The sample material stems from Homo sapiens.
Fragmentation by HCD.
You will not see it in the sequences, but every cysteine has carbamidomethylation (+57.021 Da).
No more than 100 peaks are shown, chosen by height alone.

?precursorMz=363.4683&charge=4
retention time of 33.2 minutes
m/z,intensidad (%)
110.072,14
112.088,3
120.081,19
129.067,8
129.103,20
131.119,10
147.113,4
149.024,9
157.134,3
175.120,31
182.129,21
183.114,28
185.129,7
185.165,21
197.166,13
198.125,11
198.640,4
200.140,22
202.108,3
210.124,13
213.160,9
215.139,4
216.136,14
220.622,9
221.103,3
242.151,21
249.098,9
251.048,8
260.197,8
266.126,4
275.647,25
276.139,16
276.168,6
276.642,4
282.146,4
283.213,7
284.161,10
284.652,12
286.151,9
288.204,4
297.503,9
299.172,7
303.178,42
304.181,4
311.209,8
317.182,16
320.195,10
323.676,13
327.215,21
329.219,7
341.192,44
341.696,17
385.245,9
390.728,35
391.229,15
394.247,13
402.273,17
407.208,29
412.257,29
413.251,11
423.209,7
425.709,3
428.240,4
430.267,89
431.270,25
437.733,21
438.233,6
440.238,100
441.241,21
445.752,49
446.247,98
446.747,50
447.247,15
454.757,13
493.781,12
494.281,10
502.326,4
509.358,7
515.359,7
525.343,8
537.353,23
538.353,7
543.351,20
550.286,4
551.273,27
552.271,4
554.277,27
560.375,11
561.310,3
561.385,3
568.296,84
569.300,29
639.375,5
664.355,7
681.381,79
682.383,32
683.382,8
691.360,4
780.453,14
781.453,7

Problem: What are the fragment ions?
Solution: 175.120 is y1; 303.178 is y2; 440.238 is y3; 220.622 is y3²⁺; 568.296 is y4; 284.652 is y4²⁺; 681.381 is y5; 341.192 is y5²⁺; 780.453 is y6; 390.728 is y6²⁺; 454.757 is y7²⁺; 216.136 is b2; 317.182 is b3; 430.267 is b4; 543.351 is b5; 286.151 is y2-NH3; 423.209 is y3-NH3; 550.286 is y4-H2O; 551.273 is y4-NH3; 276.139 is y4-NH3²⁺; 664.355 is y5-NH3; 446.247 is y7-NH3²⁺; 198.125 is b2-H2O; 299.172 is b3-H2O; 412.257 is b4-H2O; 525.343 is b5-H2O; 402.273 is a4; 515.359 is a5; 185.165 is int VL-CO; 213.160 is int VL; 215.139 is int TL; 242.151 is int LQ; 266.126 is int QH; 110.072 is imm(H); 112.088 is imm(R-NH3); 276.642 is y4-NH3²⁺ iso1; 304.181 is y2 iso1; 341.696 is y5²⁺ iso1; 391.229 is y6²⁺ iso1; 431.270 is b4 iso1; 441.241 is y3 iso1; 446.747 is y7-NH3²⁺ iso1; 447.247 is y7-NH3²⁺ iso2; 569.300 is y4 iso1; 682.383 is y5 iso1; 683.382 is y5 iso2; 781.453 is y6 iso1

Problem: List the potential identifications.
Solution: {"KSTLLQVLQHQR": 0.99}